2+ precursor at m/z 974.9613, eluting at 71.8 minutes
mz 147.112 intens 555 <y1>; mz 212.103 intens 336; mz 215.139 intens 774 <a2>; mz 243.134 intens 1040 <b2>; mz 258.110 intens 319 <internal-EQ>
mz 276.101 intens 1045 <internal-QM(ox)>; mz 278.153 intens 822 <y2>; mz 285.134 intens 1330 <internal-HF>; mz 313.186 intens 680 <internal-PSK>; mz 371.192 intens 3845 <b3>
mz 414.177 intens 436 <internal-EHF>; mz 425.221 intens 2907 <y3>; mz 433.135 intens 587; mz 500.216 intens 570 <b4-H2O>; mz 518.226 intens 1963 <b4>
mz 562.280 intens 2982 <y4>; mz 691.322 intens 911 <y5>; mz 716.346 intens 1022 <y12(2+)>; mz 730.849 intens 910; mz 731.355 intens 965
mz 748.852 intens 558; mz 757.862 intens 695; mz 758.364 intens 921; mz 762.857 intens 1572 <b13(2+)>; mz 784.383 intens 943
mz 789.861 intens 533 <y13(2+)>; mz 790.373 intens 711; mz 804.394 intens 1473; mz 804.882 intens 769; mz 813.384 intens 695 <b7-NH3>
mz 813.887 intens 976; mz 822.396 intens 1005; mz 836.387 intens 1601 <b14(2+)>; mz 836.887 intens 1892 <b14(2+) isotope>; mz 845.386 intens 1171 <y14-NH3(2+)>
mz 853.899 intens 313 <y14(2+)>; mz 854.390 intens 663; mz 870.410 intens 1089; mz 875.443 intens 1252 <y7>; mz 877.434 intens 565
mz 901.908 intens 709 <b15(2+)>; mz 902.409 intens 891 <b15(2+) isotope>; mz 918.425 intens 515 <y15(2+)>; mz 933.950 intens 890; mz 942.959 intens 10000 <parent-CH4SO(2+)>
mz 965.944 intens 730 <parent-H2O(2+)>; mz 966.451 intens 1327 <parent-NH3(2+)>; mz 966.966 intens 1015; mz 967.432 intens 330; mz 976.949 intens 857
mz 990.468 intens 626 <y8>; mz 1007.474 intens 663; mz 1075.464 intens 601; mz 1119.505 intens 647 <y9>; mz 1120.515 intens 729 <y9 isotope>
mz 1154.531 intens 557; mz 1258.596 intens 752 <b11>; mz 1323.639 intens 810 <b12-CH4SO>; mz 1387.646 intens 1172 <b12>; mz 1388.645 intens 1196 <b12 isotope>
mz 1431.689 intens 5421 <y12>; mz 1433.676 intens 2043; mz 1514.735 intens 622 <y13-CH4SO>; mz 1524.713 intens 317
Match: LEQM(ox)PSKEDAIEHFMK (confidence 0.99)
Modified residues: oxidation on M4; Elemental formula: C84H133N21O28S2; Monoisotopic mass: 1947.9070 Da; Error: +0.5 ppm; Backbone bonds with an ion: 12 of 15; Protein: Poly [ADP-ribose] polymerase 1 (PARP1, P09874); Observed mass: 1947.908 Da; Order taken from the database: P5-K7, A10-I11

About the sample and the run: This one is from Homo sapiens. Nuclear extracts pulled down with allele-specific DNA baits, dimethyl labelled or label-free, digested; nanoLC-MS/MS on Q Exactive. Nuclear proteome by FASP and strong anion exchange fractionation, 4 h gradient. Experimental condition: strain: LoVo. Digested with trypsin. Fragmentation: HCD.